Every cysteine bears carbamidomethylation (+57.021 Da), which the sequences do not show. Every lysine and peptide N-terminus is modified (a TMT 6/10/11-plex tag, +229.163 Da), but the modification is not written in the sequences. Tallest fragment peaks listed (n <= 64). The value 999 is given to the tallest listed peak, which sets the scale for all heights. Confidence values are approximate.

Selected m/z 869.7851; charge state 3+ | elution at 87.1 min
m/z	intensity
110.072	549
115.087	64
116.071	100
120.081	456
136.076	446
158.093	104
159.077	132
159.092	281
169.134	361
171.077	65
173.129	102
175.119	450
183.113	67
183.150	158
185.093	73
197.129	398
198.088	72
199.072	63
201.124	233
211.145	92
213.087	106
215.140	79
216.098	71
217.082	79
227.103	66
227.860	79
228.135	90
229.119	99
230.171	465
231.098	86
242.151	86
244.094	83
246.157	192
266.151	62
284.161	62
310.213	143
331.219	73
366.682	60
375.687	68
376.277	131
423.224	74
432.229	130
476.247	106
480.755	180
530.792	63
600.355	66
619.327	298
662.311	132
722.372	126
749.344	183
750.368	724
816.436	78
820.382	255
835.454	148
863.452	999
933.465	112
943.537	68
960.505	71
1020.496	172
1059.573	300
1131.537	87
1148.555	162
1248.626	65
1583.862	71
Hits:
  SGSGTMLPVISTVQSLASGETEAR - 0.99
Formula: C106[13C]4H188N29[15N]O40S | Monoisotopic mass: 2606.3424 Da | Error: -3.4 ppm | Species: Drosophila melanogaster | Observed mass: 2606.333 Da | Stretches of unproven order: S1-T5, I10-V13, G19-E20, T21-E22
Peak annotations: 158.093: y1-NH3 | 175.119: y1 | 198.088: ASG-H2O internal | 216.098: ASG internal | 230.171: cleaved tag | 246.157: y2 | 310.213: LPV internal | 476.247: y4 | 619.327: b5 | 662.311: y6 | 722.372: a6 | 749.344: y7 | 750.368: b6 | 820.382: y8 | 835.454: a7 | 863.452: b7 | 933.465: y9 | 960.505: b8 | 1020.496: y10 | 1059.573: b9 | 1131.537: y11-NH3 | 1148.555: y11

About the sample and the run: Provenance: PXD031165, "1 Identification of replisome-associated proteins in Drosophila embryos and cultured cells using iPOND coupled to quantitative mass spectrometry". Taxonomy: Drosophila melanogaster. Recorded for this sample: extract: iPOND streptavidin pull-down of EdU-labelled nascent chromatin; multiplexed conditions: EdU pulse and thymidine chase replicates. Protein digestion was performed with trypsin. Precursor fragmentation: HCD.